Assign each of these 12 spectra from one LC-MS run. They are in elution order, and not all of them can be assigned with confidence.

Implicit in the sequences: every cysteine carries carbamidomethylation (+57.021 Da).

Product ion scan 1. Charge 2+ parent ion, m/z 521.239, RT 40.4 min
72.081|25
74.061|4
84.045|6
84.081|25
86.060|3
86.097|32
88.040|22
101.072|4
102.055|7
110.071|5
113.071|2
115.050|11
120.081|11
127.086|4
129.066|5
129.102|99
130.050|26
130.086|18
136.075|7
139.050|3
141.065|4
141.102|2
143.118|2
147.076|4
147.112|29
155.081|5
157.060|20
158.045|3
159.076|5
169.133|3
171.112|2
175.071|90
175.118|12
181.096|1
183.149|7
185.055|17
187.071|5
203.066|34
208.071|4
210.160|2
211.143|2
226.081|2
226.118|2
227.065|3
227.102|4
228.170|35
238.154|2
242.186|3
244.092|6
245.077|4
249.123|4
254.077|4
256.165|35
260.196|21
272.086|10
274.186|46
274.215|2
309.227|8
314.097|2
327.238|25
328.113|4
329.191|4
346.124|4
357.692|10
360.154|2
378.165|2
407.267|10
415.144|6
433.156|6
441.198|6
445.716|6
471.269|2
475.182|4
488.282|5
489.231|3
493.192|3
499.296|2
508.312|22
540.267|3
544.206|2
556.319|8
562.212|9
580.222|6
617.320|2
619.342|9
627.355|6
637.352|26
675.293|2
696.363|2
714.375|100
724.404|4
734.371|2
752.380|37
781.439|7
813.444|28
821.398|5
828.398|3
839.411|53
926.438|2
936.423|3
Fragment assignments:
147.112	y1 +K
260.196	y2 +L
407.267	y3 +F
508.312	y4 +T
637.352	y5 +E
752.380	y6 +D
839.411	y7 +S
926.438	y8 +S
203.066	b2 +N[Deamidated]S
129.102	y1-H2O
130.086	y1-NH3
242.186	y2-H2O
619.342	y5-H2O
734.371	y6-H2O
821.398	y7-H2O
185.055	b2-H2O
272.086	b3-H2O
88.040	a1
175.071	a2
328.113	internal DET-H2O
346.124	internal DET
360.154	internal ETF-H2O
378.165	internal ETF
433.156	internal SDET
493.192	internal DETF
74.061	Imm-T
84.045	Imm-E-H2O
84.081	Imm-K-NH3
86.097	Imm-L/I
102.055	Imm-E
120.081	Imm-F
Rank 1: N[Deamidated]SSDETFLK (99%)

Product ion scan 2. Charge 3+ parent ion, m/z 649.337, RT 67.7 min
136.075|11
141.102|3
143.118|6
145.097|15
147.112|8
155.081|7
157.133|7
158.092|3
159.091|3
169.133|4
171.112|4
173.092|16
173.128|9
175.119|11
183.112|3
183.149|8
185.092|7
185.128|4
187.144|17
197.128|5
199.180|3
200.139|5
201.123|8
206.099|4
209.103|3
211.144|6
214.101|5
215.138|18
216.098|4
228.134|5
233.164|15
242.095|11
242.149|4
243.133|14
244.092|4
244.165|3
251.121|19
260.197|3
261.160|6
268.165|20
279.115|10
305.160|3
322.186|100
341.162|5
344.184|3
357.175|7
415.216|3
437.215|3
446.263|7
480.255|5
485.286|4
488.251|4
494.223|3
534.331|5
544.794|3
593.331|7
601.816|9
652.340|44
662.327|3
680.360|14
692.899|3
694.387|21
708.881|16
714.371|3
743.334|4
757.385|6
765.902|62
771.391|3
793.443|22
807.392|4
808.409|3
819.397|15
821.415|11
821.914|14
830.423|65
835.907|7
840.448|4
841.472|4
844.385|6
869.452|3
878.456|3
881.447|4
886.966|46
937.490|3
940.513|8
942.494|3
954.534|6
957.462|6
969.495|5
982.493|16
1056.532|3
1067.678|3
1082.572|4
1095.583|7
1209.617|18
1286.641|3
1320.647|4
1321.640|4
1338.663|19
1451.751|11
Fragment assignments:
175.119	y1 +R
322.186	y2 +F
437.215	y3 +D
819.397	y7
488.251	y8++ +R
544.794	y9++ +L
601.816	y10++ +N
652.340	y11++ +T
708.881	y12++ +I
765.902	y13++ +N
830.423	y14++ +E
886.966	y15++ +L
937.490	y16++ +T
173.092	b2 +AT
415.216	b4 +LE
158.092	y1-NH3
305.160	y2-NH3
1286.641	y11-NH3
757.385	y13-NH3++
821.415	y14-H2O++
821.914	y14-NH3++
878.456	y15-NH3++
155.081	b2-H2O
268.165	b3-H2O
145.097	a2
169.133	internal PV-CO
187.144	internal TL-CO
197.128	internal PV
200.139	internal NI-CO
215.138	internal TL
216.098	internal TN
228.134	internal NI
243.133	internal LE
244.092	internal EN
344.184	internal TLE
357.175	internal LEN
Rank 1: ATLENITNLRPVGEDFR at M+1 (90%)

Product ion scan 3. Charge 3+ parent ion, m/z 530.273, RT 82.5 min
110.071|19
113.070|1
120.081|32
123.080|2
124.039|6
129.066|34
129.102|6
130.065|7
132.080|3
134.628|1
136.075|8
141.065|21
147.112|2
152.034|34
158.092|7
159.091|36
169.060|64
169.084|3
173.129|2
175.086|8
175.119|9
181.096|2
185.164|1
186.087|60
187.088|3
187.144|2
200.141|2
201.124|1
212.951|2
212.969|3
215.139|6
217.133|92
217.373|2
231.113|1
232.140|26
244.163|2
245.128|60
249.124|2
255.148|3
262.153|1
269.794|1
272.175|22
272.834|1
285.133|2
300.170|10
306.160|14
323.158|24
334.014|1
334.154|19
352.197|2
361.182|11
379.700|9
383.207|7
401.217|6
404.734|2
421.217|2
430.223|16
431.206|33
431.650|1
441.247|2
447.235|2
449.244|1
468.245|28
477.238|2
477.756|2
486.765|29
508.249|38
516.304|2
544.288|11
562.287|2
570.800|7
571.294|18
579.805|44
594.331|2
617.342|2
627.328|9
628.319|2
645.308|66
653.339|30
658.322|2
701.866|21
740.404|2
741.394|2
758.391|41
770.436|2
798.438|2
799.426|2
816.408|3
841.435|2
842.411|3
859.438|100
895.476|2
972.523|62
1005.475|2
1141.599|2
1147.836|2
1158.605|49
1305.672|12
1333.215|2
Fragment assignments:
175.119	y1 +R
232.140	y2 +G
361.182	y3 +E
181.096	y3++
508.249	y4 +F
645.308	y5 +H
323.158	y5++
758.391	y6 +L
379.700	y6++
859.438	y7 +T
430.223	y7++
972.523	y8 +L
486.765	y8++
1158.605	y9 +W
579.805	y9++
1305.672	y10 +F
653.339	y10++
701.866	y11++ +P
468.245	y11+++
186.087	b2 +GQ
841.435	y7-H2O
842.411	y7-NH3
421.217	y7-H2O++
477.756	y8-H2O++
570.800	y9-H2O++
571.294	y9-NH3++
169.060	b2-NH3
158.092	a2
255.148	a3
187.144	internal LT-CO
215.139	internal LT
217.133	internal PF-CO
245.128	internal PF
272.175	internal WL-CO
285.133	internal HF
300.170	internal WL
306.160	internal FW-CO
334.154	internal FW
352.197	internal TLH
383.207	internal WLT-H2O
401.217	internal WLT
431.206	internal PFW
447.235	internal FWL
544.288	internal PFWL
110.071	Imm-H
120.081	Imm-F
159.091	Imm-W
Rank 1: GQPFWLTLHFEGR at M+1 (90%)

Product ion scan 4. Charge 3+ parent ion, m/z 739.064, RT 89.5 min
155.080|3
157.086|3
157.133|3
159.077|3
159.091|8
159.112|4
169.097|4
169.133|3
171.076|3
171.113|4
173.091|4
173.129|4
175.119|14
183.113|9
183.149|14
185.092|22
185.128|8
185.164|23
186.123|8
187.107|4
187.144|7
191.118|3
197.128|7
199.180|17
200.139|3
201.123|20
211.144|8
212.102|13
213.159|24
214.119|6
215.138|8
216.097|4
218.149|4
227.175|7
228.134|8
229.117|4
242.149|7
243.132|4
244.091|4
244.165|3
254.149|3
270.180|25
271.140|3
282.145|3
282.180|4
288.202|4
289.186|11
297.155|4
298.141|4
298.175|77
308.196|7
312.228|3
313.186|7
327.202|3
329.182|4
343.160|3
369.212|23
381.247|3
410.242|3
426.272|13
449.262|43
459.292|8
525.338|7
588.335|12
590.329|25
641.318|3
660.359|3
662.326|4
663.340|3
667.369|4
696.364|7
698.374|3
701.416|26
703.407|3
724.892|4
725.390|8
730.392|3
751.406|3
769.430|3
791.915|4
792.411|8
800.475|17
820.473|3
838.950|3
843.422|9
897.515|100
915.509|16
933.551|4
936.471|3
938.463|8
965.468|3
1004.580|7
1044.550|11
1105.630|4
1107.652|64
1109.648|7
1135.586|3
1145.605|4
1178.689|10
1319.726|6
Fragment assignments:
218.149	y2 +AK
289.186	y3 +A
459.292	y5 +AV
588.335	y6 +E
701.416	y7 +L
800.475	y8 +V
915.509	y9 +D
1044.550	y10 +E
1145.605	y11 +T
213.159	b2 +VL
312.228	b3 +V
426.272	b4 +N
525.338	b5 +V
200.139	y2-H2O
201.123	y2-NH3
897.515	y9-H2O
449.262	y9-H2O++
185.164	a2
242.149	internal AVA
313.186	internal VNV
327.202	internal LVN
Rank 1: VLVNVLTSDQTEDVLEAVAAK at M+1 (90%)

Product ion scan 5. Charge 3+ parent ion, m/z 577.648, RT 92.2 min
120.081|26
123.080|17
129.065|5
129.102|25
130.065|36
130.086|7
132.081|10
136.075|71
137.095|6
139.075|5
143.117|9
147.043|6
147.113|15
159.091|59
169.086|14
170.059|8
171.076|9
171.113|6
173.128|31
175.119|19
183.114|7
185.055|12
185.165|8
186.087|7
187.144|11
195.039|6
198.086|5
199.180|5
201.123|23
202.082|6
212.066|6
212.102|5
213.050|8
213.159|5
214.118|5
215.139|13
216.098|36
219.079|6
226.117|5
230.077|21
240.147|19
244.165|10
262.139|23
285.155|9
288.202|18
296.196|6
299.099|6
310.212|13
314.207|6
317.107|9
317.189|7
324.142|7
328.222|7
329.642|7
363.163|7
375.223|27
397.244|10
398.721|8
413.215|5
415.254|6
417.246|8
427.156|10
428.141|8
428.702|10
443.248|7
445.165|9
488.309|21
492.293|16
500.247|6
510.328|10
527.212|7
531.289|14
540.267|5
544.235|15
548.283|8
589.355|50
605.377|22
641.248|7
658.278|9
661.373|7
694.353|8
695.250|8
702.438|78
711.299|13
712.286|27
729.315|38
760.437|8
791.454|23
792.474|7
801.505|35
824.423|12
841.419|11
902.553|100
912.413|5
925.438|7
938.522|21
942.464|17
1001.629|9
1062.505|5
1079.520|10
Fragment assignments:
147.113	y1 +K
262.139	y2 +D
375.223	y3 +L
488.309	y4 +L
589.355	y5 +T
702.438	y6 +L
801.505	y7 +V
902.553	y8 +T
1001.629	y9 +V
230.077	b2 +DN
317.107	b3 +S
445.165	b4 +Q
544.235	b5 +V
658.278	b6 +N
729.315	b7 +A
129.102	y1-H2O
130.086	y1-NH3
212.066	b2-H2O
213.050	b2-NH3
299.099	b3-H2O
427.156	b4-H2O
428.141	b4-NH3
527.212	b5-NH3
641.248	b6-NH3
711.299	b7-H2O
712.286	b7-NH3
202.082	a2
285.155	internal VNA
296.196	internal TVL-H2O
310.212	internal LTL-H2O
314.207	internal TVL
328.222	internal LTL
413.215	internal QVNA
415.254	internal TVLT
443.248	internal TLLD
Rank 1: DNSQVNAVTVLTLLDK at M+1 (90%)

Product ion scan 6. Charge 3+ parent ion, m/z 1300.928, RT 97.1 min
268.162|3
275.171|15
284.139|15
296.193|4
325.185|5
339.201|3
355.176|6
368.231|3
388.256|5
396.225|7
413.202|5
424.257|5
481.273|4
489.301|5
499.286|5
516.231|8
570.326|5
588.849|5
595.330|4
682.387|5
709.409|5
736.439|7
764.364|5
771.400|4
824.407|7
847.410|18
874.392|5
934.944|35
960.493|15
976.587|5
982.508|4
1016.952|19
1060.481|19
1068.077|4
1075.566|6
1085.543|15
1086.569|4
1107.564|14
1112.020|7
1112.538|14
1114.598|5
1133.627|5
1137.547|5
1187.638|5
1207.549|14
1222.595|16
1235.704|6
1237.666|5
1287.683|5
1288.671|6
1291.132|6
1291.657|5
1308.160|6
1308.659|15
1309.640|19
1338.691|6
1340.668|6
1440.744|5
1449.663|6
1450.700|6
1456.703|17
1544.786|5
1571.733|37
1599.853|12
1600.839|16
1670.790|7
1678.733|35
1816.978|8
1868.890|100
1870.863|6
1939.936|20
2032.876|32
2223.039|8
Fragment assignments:
275.171	y3 +AGK
388.256	y4 +I
489.301	y5 +T
847.410	y8 +NN[Deamidated]E
960.493	y9 +I
1107.564	y10 +F
1222.595	y11 +D
1309.640	y12 +S
1456.703	y13 +F
1571.733	y14 +D
1670.790	y15 +V
1868.890	y17 +PT
934.944	y17++
1939.936	y18 +A
2223.039	y20 +PW
1112.020	y20++
516.231	b4
874.392	b8
1060.481	b10 +SV
1207.549	b11 +F
1449.663	b13 +NQ
1678.733	b15 +ND
2032.876	b18 +PWA
1016.952	b18++
284.139	internal PW
355.176	internal PWA
413.202	internal PTVD
Rank 1: KEEEPSSSSVFNQNDPWAPTVDFSDFINN[Deamidated]ETIAGK (50%); else KEEEPSSSSVFNQNDPWAPTVDFSDFIN[Deamidated]NETIAGK (45%)
The doubt is over which residue is modified.

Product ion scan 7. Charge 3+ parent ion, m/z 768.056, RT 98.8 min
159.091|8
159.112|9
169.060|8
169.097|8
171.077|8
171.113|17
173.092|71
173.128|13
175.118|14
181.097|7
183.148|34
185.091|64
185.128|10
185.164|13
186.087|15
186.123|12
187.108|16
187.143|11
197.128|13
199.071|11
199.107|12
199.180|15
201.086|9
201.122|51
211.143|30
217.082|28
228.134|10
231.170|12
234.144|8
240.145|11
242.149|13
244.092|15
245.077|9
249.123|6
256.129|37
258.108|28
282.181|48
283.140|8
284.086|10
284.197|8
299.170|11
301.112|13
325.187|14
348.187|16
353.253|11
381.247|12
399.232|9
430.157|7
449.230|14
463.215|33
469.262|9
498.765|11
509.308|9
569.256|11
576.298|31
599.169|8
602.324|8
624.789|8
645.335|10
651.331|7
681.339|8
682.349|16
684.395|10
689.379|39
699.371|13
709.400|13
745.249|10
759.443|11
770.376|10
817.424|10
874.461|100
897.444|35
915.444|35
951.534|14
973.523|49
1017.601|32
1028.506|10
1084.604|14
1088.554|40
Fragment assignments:
234.144	y2 +SK
348.187	y3 +N
463.215	y4 +D
576.298	y5 +L
689.379	y6 +L
874.461	y8 +GQ
973.523	y9 +V
1088.554	y10 +D
699.371	b6
915.444	b8 +SE
325.187	b3-H2O
569.256	b5-NH3
299.170	internal IGQ
301.112	internal GQD
Rank 1: QTLDQLSEIGQDVGQLLDNSK at M+1 (90%)

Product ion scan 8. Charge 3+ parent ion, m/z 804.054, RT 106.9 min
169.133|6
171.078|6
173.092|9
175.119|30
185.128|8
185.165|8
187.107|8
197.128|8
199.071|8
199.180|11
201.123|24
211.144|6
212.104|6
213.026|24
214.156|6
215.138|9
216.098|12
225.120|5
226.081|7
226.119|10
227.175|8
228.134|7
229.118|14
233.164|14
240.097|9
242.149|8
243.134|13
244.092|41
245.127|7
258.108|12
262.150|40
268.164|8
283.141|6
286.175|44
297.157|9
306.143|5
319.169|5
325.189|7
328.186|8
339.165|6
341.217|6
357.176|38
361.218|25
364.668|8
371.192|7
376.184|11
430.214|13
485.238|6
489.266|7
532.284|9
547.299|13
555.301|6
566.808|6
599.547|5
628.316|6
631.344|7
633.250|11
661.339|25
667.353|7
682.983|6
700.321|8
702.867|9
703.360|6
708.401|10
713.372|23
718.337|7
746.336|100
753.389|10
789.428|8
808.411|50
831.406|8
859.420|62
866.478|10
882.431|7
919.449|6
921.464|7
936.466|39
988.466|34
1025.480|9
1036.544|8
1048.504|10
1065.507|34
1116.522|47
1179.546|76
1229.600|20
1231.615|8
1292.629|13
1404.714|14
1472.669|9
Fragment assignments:
175.119	y1 +R
262.150	y2 +S
361.218	y3 +V
547.299	y4 +W
661.339	y5 +N
808.411	y6 +F
936.466	y7 +Q
1065.507	y8 +E
1179.546	y9 +N
1292.629	y10 +L
1231.615	b11
245.127	y2-NH3
919.449	y7-NH3
339.165	internal LNE-H2O
357.176	internal LNE
371.192	internal LEQ
Rank 1: MLN[Deamidated]TSSLLEQLNEQFNWVSR (60%); else MLNTSSLLEQ[Deamidated]LNEQFNWVSR (35%); else MLNTSSLLEQLNEQFNWVSR at M+1 (5%)

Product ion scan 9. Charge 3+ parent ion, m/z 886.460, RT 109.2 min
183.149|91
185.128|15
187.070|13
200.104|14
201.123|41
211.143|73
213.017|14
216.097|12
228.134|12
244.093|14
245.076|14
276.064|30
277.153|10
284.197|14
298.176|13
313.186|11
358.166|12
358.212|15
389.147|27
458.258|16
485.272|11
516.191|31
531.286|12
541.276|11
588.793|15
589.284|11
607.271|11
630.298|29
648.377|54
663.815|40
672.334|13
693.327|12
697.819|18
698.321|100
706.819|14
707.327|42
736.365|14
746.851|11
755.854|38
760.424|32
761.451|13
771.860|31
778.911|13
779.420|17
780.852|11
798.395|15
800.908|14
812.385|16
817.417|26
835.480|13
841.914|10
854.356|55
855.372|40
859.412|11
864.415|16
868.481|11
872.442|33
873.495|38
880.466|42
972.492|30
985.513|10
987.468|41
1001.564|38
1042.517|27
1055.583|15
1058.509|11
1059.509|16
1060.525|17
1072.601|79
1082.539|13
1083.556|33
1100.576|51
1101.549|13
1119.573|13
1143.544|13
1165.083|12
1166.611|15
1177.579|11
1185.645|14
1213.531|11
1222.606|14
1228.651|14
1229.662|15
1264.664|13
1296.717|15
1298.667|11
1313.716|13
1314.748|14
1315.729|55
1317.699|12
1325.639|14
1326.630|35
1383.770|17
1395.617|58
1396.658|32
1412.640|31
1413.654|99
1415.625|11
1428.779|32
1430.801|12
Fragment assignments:
760.424	y8
873.495	y9 +L
1001.564	y10 +Q
1072.601	y11 +A
1313.716	y13 +QI
1428.779	y14 +D
835.480	y16++ +LK
1264.664	y24++
458.258	b4
630.298	b6 +GD
872.442	b8 +LE
987.468	b9 +D
1228.651	b11 +LK
672.334	b12++ +D
736.365	b13++ +Q
201.123	y2-NH3
1055.583	y11-NH3
1296.717	y13-NH3
648.377	y13-H2O++
1082.539	b10-H2O
1325.639	b12-H2O
1326.630	b12-NH3
663.815	b12-NH3++
1083.556	b20-H2O++
880.466	prec-NH3+++
313.186	internal QIA
485.272	internal LKDQ
1229.662	b11 isotope
Rank 1: KSLEGDLEDLKDQIAQLEASLAAAK at M+1 (80%); else KSLEGDLEDLKDQ[Deamidated]IAQLEASLAAAK (10%)
The extra dalton could be deamidation or an isotope peak.

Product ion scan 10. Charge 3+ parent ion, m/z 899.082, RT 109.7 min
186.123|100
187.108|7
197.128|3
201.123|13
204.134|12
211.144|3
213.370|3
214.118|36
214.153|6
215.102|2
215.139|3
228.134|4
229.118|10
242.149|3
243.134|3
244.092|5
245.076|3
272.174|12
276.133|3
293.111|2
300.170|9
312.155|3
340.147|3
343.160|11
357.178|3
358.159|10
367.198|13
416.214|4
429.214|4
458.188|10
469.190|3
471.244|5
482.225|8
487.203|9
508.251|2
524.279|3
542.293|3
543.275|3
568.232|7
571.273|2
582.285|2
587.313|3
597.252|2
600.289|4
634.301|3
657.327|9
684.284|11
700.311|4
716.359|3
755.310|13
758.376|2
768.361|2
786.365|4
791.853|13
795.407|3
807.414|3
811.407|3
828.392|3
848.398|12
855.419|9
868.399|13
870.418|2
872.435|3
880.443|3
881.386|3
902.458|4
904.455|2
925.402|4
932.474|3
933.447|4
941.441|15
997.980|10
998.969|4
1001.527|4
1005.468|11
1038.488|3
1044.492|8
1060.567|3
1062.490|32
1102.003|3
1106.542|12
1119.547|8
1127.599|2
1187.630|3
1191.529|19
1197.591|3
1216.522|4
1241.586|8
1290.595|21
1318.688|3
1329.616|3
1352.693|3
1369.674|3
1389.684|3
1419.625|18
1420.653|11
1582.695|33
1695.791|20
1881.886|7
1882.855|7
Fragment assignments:
204.134	y2 +GK
367.198	y3 +Y
482.225	y4 +D
597.252	y5 +D
684.284	y6 +S
755.310	y7 +A
868.399	y8 +L
1005.468	y9 +H
1062.490	y10 +G
1191.529	y11 +E
1290.595	y12 +V
1419.625	y13 +E
1582.695	y14 +Y
791.853	y14++
1695.791	y15 +L
848.398	y15++
1881.886	y16 +W
941.441	y16++
997.980	y17++ +L
214.118	b2 +NV
343.160	b3 +E
458.188	b4 +D
571.273	b5 +I
700.311	b6 +E
187.108	y2-NH3
186.123	a2
543.275	a5
201.123	internal VE-CO
215.139	internal IE-CO
229.118	internal VE
243.134	internal IE
245.076	internal ED
272.174	internal LW-CO
293.111	internal YE
300.170	internal LW
358.159	internal EDI
429.214	internal ELW
471.244	internal DIEL
487.203	internal EDIE
Rank 1: NVEDIELWLYEVEGHLASDDYGK at M+1 (90%)

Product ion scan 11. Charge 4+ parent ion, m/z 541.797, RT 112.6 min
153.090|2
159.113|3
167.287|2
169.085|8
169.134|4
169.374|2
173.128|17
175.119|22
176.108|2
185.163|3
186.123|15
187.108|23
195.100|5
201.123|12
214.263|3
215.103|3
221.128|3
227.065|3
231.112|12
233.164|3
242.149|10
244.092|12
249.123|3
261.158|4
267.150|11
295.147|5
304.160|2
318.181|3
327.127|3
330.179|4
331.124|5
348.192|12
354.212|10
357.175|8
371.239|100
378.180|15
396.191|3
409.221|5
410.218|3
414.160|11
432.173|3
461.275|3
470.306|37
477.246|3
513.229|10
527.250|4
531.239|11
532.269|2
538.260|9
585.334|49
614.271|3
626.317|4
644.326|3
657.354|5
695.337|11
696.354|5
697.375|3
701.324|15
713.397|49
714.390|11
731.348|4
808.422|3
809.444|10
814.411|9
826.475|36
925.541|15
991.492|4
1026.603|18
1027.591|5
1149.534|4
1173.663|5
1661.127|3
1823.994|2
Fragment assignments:
175.119	y1 +R
371.239	y3 +PV
186.123	y3++
470.306	y4 +V
585.334	y5 +D
713.397	y6 +Q
826.475	y7 +L
925.541	y8 +V
1026.603	y9 +T
1173.663	y10 +F
187.108	b2 +VS
531.239	b5 +N[Deamidated]QT
644.326	b6 +L
731.348	b7 +S
991.492	b9 +LF
354.212	y3-NH3
696.354	y6-NH3
348.192	y6-H2O++
809.444	y7-NH3
513.229	b5-H2O
626.317	b6-H2O
159.113	a2
173.128	internal LS-CO
201.123	internal LS
215.103	internal DV
221.128	internal FT-CO
231.112	internal FT-H2O
233.164	internal LF-CO
242.149	internal LQ
244.092	internal N[Deamidated]Q
249.123	internal FT
261.158	internal LF
331.124	internal SN[Deamidated]Q
357.175	internal LQD
378.180	internal FFT-H2O
396.191	internal FFT
432.173	internal SN[Deamidated]QT
461.275	internal LSLF
Rank 1: VSN[Deamidated]QTLSLFFTVLQDVPVR (65%); else VSNQ[Deamidated]TLSLFFTVLQDVPVR (30%)
The doubt is over which residue is modified.

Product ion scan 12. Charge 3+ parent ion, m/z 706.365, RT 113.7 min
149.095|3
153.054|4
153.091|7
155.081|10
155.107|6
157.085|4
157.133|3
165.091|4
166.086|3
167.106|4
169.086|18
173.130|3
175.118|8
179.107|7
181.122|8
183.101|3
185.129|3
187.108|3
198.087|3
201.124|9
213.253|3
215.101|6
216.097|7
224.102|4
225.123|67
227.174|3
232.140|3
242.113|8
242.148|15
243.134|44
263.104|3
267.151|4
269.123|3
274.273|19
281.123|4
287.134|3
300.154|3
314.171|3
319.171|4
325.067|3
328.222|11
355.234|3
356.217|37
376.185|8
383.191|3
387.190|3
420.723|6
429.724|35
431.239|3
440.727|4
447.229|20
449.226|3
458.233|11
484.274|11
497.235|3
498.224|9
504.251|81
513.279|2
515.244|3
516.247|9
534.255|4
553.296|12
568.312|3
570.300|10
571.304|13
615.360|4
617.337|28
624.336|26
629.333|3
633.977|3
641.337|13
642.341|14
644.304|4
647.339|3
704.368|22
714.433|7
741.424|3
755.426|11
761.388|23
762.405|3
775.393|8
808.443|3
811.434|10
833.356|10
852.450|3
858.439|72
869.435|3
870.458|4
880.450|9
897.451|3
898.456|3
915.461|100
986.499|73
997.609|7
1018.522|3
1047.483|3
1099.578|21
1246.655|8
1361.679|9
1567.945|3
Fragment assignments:
175.118	y1 +R
232.140	y2 +G
319.171	y3 +S
447.229	y5 +GA
504.251	y6 +G
617.337	y7 +L
704.368	y8 +S
761.388	y9 +G
858.439	y10 +P
429.724	y10++
915.461	y11 +G
458.233	y11++
986.499	y12 +A
1099.578	y13 +L
1246.655	y14 +F
1361.679	y15 +D
1018.522	b9
420.723	y10-H2O++
897.451	y11-H2O
449.226	y11-H2O++
155.081	internal GP
157.133	internal AL-CO
173.130	internal SL-CO
185.129	internal AL
198.087	internal QS-H2O
201.124	internal SL
216.097	internal QS
224.102	internal PGS-H2O
227.174	internal LL
242.113	internal PGS
242.148	internal LQ
263.104	internal DF
269.123	internal QSA-H2O
287.134	internal QSA
300.154	internal ALD
355.234	internal LLQ
376.185	internal LDF
898.456	y11-H2O isotope
Rank 1: [Carbamyl]-SLLQSALDFLAGPGSLGGASGR (99%)

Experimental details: The analysed material came from Homo sapiens. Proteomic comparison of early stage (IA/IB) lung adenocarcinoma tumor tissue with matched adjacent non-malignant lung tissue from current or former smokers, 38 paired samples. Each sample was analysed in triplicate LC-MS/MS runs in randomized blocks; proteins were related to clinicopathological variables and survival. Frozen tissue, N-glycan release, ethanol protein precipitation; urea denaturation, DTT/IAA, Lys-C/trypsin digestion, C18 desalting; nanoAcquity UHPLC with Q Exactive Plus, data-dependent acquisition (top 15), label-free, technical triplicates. Sample conditions: material: lung tissue; clinical group: adjacent non-malignant lung tissue; method: nanoLC-MS/MS, Q Exactive Plus, data-dependent, label-free. The proteins had been digested by trypsin. Ions fragmented via HCD.